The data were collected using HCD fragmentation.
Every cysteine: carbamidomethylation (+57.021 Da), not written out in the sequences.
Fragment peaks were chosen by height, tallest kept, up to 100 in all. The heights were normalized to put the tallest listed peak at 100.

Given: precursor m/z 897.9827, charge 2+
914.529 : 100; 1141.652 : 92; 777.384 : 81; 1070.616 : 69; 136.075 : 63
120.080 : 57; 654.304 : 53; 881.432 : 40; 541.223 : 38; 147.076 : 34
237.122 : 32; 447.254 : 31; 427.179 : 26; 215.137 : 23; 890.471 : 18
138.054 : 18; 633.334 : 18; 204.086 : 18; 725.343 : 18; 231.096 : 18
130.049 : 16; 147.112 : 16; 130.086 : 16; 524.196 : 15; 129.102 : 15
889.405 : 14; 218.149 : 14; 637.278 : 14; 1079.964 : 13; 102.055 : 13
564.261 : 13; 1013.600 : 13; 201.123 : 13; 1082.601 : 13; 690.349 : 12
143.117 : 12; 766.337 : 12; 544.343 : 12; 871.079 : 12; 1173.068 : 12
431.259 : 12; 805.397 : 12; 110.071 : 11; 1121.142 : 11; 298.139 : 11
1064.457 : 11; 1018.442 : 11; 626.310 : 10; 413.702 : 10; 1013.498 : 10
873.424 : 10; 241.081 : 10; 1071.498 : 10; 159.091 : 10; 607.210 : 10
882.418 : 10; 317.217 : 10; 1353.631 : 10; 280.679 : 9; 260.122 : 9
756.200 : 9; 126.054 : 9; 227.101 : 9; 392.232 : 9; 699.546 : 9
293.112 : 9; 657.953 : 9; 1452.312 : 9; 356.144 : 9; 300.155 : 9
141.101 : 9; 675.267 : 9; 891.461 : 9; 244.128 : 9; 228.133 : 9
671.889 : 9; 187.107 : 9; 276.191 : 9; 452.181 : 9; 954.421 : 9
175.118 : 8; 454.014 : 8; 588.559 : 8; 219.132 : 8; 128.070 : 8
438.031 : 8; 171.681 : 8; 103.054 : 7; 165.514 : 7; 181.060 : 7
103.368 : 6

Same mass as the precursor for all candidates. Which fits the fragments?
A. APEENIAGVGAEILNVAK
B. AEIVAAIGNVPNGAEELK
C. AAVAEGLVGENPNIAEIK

It's A: APEENIAGVGAEILNVAK. Matches among the b and y ions: 15 for A, 1 for B and 1 for C.

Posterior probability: 0.99
Ions assigned: Imm-E at 102.055 | y1-H2O at 129.102 | y1-NH3 at 130.086 | a2 at 141.101 | y1 at 147.112 | y2-NH3 at 201.123 | y2 at 218.149 | AGV internal at 228.133 | b3 at 298.139 | y3 at 317.217 | PEE internal at 356.144 | b4 at 427.179 | y4 at 431.259 | b5-NH3 at 524.196 | b5 at 541.223 | y5 at 544.343 | a6 at 626.310 | b6-NH3 at 637.278 | b6 at 654.304 | b7 at 725.343 | b9 at 881.432 | y9 at 914.529 | y10 at 1013.600 | y11 at 1070.616 | y12 at 1141.652